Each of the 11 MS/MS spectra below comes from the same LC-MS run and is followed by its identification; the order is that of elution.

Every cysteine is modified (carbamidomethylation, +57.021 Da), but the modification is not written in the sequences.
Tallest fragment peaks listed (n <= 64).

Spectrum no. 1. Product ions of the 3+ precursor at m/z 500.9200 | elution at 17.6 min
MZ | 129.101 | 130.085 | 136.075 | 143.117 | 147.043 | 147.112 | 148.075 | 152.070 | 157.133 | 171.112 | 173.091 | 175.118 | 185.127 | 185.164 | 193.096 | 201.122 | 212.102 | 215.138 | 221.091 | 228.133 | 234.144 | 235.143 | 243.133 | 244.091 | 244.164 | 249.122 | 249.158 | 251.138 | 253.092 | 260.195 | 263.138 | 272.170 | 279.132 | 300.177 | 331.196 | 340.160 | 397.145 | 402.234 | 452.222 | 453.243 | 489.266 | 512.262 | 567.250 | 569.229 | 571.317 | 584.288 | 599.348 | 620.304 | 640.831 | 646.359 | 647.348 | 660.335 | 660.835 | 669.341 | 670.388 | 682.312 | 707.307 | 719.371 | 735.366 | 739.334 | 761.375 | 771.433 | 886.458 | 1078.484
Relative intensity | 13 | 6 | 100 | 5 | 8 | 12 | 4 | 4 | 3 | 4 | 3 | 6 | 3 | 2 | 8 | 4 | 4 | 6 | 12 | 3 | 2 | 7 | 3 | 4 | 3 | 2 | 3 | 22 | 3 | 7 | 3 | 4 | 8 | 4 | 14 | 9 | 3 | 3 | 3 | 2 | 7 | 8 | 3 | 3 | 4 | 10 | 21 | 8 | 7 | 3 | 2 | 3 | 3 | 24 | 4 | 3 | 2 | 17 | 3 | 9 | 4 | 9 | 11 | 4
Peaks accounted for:
136.075	immonium Y
669.341	y13(2+)
599.348	y5
129.101	y1-18
221.091	b2
147.112	y1
886.458	y8
584.288	y11(2+)
771.433	y7
340.160	internal PNQ
512.262	y9(2+)
193.096	a2
640.831	y12(2+)
260.195	y2
130.085	y1-17
143.117	internal GL-28
670.388	y6
300.177	y5(2+)
171.112	internal GL
212.102	internal PN
397.145	internal GSHD
660.835	y13-18(2+)+i
253.092	internal HD
660.335	y13-18(2+)
173.091	internal TA
228.133	internal GLG
453.243	internal PNQI
Hits:
  YGLGSHDTAPNQIK | 99%
Mods: none; Backbone bonds with an ion: 10 of 13; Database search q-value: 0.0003; Residues the ladder does not order: G4-S5, P10-Q12

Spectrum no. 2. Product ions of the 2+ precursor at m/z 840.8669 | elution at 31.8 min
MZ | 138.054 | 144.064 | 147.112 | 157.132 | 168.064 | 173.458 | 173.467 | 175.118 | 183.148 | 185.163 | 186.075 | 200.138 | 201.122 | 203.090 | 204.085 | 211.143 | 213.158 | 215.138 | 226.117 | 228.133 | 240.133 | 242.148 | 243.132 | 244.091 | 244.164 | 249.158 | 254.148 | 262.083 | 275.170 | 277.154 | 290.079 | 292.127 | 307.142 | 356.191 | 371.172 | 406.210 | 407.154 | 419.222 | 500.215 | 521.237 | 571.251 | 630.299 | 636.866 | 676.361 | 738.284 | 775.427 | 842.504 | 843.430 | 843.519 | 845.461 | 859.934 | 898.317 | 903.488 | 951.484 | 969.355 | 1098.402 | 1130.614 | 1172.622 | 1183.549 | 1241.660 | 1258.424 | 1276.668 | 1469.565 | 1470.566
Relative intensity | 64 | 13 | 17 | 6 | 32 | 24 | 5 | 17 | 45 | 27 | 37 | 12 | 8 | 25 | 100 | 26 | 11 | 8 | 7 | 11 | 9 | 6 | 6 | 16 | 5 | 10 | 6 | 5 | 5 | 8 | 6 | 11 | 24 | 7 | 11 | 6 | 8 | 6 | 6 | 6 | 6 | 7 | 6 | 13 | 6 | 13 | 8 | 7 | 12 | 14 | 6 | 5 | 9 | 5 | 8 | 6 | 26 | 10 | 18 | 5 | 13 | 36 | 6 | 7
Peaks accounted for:
185.163	a2
307.142	y2
147.112	y1
1258.424	y10
213.158	b2
969.355	y8
406.210	y3
738.284	y6
1098.402	y9
521.237	y4
898.317	y7
Hits:
  IVPLCEACGCDVCK | 90%
Mods: only the fixed ones; Backbone bonds with an ion: 10 of 13; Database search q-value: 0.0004; Residues the ladder does not order: I1-V2, P3-L4, G9-C10

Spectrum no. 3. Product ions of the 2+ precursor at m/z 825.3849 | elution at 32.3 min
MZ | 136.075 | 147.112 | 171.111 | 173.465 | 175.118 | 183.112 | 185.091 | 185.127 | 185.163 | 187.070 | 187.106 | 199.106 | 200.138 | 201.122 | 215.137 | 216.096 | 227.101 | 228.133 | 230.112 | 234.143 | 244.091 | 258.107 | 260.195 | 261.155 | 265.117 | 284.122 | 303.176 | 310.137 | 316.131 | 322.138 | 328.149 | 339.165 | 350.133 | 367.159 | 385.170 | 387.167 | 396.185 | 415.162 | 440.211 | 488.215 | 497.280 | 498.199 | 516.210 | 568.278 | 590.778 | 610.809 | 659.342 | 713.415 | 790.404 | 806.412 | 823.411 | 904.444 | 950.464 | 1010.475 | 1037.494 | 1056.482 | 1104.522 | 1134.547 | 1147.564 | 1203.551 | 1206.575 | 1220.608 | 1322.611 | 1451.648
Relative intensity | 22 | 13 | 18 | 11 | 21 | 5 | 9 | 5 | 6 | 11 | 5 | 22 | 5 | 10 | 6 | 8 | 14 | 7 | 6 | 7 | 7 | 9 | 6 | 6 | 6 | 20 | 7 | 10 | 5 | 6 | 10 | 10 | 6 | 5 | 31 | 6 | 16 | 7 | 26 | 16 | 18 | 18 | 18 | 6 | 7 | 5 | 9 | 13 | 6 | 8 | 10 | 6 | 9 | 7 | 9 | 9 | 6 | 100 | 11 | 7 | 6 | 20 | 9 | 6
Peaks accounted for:
1134.547	y12
385.170	b4
199.106	b2
175.118	y1
284.122	internal PEG
516.210	b5
171.111	a2
498.199	b5-18
488.215	a5
227.101	internal PE
187.070	internal EG
328.149	b3
310.137	b3-18
1037.494	y11
659.342	y7
1322.611	y14
185.091	internal PS
950.464	y10
806.412	y8
303.176	y3
415.162	internal PEGM
1451.648	y15
230.112	internal TAG
316.131	internal MPS
367.159	b4-18
Hits:
  TPEGMPSGSFGPTTAGR | 99%
Mods: none; Backbone bonds with an ion: 10 of 16; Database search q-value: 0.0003; Residues the ladder does not order: T1-P2, G8-S9, G11-T14, A15-G16

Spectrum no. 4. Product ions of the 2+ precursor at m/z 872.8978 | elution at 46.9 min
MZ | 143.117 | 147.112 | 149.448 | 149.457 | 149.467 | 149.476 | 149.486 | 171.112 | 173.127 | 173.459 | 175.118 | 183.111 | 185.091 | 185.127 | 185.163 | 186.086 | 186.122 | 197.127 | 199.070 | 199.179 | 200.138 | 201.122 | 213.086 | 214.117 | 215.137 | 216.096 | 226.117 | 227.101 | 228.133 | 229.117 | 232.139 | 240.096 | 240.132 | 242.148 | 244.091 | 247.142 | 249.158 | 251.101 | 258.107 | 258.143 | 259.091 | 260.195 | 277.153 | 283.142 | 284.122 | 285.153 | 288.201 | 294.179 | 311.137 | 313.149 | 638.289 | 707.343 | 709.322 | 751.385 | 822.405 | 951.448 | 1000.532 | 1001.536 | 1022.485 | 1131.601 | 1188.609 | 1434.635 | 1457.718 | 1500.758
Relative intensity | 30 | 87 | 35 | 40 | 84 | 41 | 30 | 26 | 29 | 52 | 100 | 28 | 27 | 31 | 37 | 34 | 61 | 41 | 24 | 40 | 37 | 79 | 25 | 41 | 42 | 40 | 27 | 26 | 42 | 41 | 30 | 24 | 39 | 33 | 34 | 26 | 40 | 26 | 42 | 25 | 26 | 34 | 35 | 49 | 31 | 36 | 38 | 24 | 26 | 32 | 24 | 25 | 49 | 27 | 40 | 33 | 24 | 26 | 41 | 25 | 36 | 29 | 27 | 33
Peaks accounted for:
175.118	y1
283.142	a2
709.322	y6
1022.485	y9
822.405	y7
951.448	y8
232.139	y2
1434.635	y13
311.137	b2
638.289	y5
Hits:
  FYGPEEAEIAYNEGR | 99%
Mods: none; Backbone bonds with an ion: 8 of 14; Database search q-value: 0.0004; Residues the ladder does not order: F1-Y2, G3-E6, Y11-E13

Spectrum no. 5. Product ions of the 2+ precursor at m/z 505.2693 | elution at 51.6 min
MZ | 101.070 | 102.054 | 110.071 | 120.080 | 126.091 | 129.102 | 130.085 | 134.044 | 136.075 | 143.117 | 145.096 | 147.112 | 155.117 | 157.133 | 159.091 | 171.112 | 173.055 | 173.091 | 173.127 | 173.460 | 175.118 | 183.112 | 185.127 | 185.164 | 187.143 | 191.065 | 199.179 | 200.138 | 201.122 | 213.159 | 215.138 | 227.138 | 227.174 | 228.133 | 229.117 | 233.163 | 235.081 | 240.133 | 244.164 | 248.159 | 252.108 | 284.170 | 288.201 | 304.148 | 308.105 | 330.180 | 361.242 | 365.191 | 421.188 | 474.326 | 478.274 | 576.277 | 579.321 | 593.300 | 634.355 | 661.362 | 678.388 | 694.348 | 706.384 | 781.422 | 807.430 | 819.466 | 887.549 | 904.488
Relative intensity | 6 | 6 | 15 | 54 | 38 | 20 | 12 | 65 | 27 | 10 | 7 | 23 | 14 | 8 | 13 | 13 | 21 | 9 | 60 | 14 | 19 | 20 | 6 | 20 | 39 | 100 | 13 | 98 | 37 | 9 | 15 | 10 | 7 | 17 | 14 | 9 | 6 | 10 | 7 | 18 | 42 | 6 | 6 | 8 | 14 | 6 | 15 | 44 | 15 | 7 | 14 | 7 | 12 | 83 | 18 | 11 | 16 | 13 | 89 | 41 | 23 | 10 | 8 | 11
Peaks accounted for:
191.065	y2
706.384	b6
593.300	b5
134.044	y1
365.191	b3
252.108	b2
173.055	y2-18
678.388	a6
110.071	immonium H
478.274	b4
819.466	b7
304.148	y3
576.277	b5-17
235.081	b2-17
Hits:
  NHILDIIGD | 99%
Mods: none; Backbone bonds with an ion: 7 of 8; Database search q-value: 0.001; Residues the ladder does not order: N1-H2

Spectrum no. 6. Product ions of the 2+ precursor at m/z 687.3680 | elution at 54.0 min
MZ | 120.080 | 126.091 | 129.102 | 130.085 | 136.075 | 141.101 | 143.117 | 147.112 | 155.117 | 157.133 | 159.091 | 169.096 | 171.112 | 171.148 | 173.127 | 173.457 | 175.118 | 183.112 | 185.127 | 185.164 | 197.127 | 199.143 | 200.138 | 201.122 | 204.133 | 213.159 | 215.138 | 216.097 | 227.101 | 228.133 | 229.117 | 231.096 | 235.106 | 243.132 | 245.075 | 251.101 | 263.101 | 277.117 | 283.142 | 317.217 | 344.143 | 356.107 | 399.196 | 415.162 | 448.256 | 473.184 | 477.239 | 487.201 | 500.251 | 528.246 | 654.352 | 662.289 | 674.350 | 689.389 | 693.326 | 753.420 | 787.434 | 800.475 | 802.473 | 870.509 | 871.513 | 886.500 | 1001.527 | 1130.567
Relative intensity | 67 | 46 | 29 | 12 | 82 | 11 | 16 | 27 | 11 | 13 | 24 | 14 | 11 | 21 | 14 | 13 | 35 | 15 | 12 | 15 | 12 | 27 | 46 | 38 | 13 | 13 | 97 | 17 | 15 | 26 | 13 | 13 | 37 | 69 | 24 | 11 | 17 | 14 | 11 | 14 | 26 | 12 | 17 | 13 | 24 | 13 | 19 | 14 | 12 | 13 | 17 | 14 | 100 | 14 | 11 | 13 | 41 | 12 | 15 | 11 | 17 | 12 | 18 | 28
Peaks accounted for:
201.122	a2
175.118	y1
344.143	b3
477.239	y5
802.473	y8
689.389	y7
229.117	b2
473.184	b4
Hits:
  DIDEVILVGGSTR | 90%
Mods: none; Backbone bonds with an ion: 7 of 12; Residues the ladder does not order: D1-I2, L7-V8, G9-T12
Further peaks fit a co-eluting peptide: LEEDVLPEMGIK, 2+, precursor 686.85. Ions: y1 147.112, b2 243.132, y3 317.217, y4 448.256, b4 487.201, y6 674.350, y7 787.434, y8 886.500, y9 1001.527, y10 1130.567

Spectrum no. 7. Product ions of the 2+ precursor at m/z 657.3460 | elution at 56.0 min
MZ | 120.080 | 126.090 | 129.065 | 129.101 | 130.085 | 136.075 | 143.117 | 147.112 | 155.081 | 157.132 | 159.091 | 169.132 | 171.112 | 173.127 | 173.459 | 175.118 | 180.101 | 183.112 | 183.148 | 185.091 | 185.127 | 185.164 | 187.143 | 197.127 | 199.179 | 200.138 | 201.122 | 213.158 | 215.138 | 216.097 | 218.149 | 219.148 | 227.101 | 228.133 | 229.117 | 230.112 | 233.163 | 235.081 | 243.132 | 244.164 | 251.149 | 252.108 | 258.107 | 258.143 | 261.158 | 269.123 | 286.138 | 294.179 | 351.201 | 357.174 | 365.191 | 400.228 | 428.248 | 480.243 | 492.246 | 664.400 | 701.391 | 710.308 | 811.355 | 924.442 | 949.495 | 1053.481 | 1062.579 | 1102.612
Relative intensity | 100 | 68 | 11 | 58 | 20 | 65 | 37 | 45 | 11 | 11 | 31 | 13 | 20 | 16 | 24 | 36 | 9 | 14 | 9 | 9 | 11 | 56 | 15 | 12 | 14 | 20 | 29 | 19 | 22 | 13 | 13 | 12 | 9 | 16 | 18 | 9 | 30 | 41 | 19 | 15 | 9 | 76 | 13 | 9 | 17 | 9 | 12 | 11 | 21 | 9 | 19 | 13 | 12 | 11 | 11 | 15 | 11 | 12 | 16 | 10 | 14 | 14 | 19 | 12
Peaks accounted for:
120.080	immonium F
252.108	b2
129.101	y1-18
147.112	y1
235.081	b2-17
351.201	y3
130.085	y1-17
365.191	b3
1062.579	y9
949.495	y8
480.243	y4
294.179	y2
357.174	internal LQD
Hits:
  NHLQDILEGFK | 99%
Mods: none; Backbone bonds with an ion: 6 of 10; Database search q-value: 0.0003; Residues the ladder does not order: N1-H2, Q4-L7

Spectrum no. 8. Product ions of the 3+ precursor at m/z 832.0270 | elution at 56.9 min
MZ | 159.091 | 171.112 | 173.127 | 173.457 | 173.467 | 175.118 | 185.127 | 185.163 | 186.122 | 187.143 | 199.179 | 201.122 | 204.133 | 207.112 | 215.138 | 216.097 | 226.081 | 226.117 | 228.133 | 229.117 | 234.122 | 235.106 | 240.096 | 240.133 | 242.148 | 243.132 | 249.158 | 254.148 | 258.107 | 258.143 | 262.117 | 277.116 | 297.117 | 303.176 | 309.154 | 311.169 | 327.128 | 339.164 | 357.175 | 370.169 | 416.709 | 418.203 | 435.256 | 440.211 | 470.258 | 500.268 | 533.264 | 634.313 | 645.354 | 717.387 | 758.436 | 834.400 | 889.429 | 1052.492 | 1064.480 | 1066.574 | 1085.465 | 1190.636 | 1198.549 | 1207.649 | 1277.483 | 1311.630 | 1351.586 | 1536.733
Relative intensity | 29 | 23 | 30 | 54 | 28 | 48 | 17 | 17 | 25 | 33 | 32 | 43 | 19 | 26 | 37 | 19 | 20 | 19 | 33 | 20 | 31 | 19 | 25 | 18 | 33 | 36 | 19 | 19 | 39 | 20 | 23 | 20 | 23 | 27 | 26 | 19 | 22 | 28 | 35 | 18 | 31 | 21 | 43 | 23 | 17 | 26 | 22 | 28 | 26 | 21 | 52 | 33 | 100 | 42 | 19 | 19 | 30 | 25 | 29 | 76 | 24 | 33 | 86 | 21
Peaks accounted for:
889.429	y9
175.118	y1
1052.492	y10
416.709	y8(2+)
634.313	y6
207.112	a2
1277.483	b11-18
533.264	y5
235.106	b2
Hits:
  SFDMDHEQFASFYGPTTGDSVR | 90%
Mods: none; Backbone bonds with an ion: 7 of 21; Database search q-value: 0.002; Residues the ladder does not order: S1-F2, D3-F12, P15-T16, G18-V21

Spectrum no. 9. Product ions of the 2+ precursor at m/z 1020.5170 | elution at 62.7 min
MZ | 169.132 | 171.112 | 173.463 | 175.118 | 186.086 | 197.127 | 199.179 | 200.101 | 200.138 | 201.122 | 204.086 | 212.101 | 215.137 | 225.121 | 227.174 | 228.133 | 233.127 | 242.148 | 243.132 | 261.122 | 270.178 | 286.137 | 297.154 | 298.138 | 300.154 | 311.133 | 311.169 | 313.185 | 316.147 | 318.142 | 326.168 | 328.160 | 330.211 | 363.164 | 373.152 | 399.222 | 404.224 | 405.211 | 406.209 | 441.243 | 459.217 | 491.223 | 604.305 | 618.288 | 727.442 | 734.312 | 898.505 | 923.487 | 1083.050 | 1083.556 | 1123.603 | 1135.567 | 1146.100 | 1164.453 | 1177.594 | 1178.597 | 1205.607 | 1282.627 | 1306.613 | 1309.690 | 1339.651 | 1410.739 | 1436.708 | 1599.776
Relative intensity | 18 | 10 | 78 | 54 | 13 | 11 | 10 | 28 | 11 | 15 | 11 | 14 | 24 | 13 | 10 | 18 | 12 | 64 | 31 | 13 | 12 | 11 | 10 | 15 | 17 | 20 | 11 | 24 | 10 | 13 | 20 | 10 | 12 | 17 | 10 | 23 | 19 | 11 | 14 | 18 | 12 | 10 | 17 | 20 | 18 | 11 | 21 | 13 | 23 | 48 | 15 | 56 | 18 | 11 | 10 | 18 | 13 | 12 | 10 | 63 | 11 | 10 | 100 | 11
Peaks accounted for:
1436.708	y13
242.148	b2
1135.567	y10
175.118	y1
313.185	b3
326.168	internal PDL
441.243	b4
363.164	internal AQY
604.305	b5
923.487	y8
225.121	b2-17
318.142	internal YPG
1282.627	y11
1599.776	y14
1339.651	y12
328.160	internal QAQ
491.223	internal QAQY
Hits:
  IQAQYPGFPDLNSAVTYR | 99%
Mods: none; Backbone bonds with an ion: 9 of 17; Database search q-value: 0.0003; Residues the ladder does not order: I1-Q2, P9-D10, L11-Y17

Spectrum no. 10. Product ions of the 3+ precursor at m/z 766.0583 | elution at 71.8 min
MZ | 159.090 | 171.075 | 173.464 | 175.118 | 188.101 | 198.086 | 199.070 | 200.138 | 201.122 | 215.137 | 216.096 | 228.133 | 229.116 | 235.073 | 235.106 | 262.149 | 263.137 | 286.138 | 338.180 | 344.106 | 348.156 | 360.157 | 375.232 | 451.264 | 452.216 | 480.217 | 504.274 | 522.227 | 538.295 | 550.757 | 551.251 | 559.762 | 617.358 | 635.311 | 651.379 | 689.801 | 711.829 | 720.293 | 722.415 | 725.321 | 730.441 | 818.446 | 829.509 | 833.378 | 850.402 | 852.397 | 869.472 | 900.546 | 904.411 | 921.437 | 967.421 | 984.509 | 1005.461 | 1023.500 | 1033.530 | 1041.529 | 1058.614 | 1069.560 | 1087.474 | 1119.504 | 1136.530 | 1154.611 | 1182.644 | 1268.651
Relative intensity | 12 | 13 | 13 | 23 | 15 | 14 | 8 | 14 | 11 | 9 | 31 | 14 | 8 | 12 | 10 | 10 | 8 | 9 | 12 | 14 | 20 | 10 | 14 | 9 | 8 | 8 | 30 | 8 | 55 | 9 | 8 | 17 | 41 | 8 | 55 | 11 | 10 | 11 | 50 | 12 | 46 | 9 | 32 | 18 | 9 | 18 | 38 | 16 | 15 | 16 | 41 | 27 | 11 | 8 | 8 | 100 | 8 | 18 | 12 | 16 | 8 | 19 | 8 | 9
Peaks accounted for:
730.441	y6
617.358	y5
967.421	b9
829.509	y7
504.274	y4
175.118	y1
852.397	b8
900.546	y8
375.232	y3
228.133	internal GAV
159.090	immonium W
725.321	b15-18(2+)
689.801	b14-18(2+)
262.149	y2
286.138	internal AVD
1058.614	y10
Hits:
  DSWVHGAVDPSSGTAVLLEISR | 99%
Mods: none; Backbone bonds with an ion: 11 of 21; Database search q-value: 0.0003; Residues the ladder does not order: D1-V8, P10-S12, G13-T14

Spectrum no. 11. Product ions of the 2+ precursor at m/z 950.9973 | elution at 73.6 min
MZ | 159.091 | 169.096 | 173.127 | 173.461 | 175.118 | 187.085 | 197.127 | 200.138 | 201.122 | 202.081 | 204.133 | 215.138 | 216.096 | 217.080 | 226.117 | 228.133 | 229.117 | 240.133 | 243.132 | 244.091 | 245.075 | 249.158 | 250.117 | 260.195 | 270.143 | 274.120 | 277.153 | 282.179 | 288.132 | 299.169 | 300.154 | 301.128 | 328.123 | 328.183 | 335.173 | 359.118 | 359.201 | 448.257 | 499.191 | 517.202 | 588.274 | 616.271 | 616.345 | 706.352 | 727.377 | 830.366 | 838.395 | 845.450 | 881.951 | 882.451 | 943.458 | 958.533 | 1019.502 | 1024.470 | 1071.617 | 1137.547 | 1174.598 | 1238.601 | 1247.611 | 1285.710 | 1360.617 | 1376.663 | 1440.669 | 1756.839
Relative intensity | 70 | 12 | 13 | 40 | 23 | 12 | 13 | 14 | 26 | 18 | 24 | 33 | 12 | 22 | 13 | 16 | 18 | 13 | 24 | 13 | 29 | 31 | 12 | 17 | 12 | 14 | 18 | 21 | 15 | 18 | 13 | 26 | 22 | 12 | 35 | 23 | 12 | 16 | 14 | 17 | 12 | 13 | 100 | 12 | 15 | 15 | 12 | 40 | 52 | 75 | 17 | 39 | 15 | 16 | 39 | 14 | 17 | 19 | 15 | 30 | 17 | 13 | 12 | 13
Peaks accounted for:
616.345	y6
159.091	immonium W
845.450	y8
1071.617	y10
958.533	y9
335.173	y3
1285.710	y12
301.128	b3
204.133	y2
282.179	internal PAI
517.202	b5
448.257	y4
830.366	b8
727.377	y7-17
499.191	b5-18
616.271	b6
588.274	a6
328.183	internal DVI
Hits:
  GGWTDVDVIITQPAIMGK | 99%
Mods: none; Backbone bonds with an ion: 10 of 17; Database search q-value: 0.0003; Residues the ladder does not order: G1-W3, T4-D5, D7-V8, T11-Q12, P13-A14, G17-K18

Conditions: Experimental condition: organism: mouse gut microbiome with Escherichia coli spike-in; material: feces peptides spiked with E. coli peptides; treatment: 13C-labeled E. coli peptide spike-in; dose: 50 atom% 13C. The protein sample was treated with trypsin for digestion. Tandem mass spectra were obtained on Orbitrap Fusion by means of HCD fragmentation.